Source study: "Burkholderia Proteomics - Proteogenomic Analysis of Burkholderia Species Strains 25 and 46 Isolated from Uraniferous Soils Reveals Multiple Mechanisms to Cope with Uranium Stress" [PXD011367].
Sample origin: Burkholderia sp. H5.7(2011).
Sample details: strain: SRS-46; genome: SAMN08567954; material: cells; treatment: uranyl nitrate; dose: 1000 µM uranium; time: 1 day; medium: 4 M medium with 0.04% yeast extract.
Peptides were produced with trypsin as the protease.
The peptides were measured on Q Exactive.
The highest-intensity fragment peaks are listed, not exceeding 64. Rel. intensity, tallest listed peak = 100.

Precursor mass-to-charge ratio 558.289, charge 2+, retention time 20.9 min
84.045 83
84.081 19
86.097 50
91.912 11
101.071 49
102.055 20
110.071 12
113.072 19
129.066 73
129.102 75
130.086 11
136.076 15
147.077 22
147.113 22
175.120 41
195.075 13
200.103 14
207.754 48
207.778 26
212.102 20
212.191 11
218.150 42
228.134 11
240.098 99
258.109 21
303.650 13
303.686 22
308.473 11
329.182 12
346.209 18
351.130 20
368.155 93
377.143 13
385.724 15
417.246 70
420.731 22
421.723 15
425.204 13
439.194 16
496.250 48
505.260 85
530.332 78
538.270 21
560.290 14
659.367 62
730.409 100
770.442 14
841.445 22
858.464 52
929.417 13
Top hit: EQQAELAQAK - very high, 99%
Elemental formula: C46H78N14O18
Explained intensity: 62%
Bonds covered: 8 of 9
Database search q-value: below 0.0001
Neutral mass: 1114.563 Da
Residues whose order the peaks leave open: E1-Q2
Peak labels: y7+ (730.41), b2-H2O+ (240.10), b3-H2O+ (368.16), imm E-H2O (84.05), y5+ (530.33), y1-H2O+ (129.10), y4+ (417.25), y6+ (659.37), y8+ (858.46), imm L/I (86.10), imm Q (101.07), y2+ (218.15), y8-H2O++ (420.73), y8-NH3+ (841.45), y1+ (147.11), b2+ (258.11), a1+ (102.06), imm K-NH3 (84.08), y3+ (346.21), b4-H2O+ (439.19), int. QA (200.10), y3-NH3+ (329.18), y1-NH3+ (130.09)